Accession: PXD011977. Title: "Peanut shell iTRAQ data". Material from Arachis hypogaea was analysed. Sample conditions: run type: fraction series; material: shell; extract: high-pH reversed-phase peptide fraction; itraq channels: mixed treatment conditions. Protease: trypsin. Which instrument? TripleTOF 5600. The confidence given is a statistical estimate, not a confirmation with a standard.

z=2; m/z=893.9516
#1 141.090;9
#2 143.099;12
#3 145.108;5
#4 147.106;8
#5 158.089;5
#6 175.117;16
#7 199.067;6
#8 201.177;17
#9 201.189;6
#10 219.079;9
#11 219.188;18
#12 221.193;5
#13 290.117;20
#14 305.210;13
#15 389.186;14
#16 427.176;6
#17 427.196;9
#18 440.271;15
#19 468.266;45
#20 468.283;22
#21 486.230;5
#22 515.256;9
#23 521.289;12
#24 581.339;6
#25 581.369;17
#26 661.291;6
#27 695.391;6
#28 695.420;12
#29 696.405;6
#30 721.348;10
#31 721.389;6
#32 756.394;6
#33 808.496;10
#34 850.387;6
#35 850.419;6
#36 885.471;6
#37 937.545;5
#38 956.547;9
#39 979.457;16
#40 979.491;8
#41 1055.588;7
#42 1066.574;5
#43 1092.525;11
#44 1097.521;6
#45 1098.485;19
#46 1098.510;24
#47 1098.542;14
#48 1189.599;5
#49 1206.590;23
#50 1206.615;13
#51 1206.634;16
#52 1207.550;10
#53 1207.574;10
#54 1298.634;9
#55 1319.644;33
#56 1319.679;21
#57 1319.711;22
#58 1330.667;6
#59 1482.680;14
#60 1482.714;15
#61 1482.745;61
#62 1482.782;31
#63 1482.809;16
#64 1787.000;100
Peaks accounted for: y1 at 175.12 | y4 at 521.29 | y7 at 850.42 | y8 at 979.46 | y9 at 1092.53 | y10 at 1206.59 | y11 at 1319.64 | b1 at 468.28 | b2 at 581.37 | b3 at 695.39 | b4 at 808.50 | b5 at 937.55 | b6 at 1066.57 | b9-H2O at 1319.68 | precursor-NH3²⁺ at 885.47
Peptide: (itraq8)-YINIEEAEAQFR 0.99
Formula: C73[13C]7H123N20[15N]O25 | Theoretical neutral mass: 1785.9204 Da | Order not fixed by the main ion series: A7-E8, A9-F11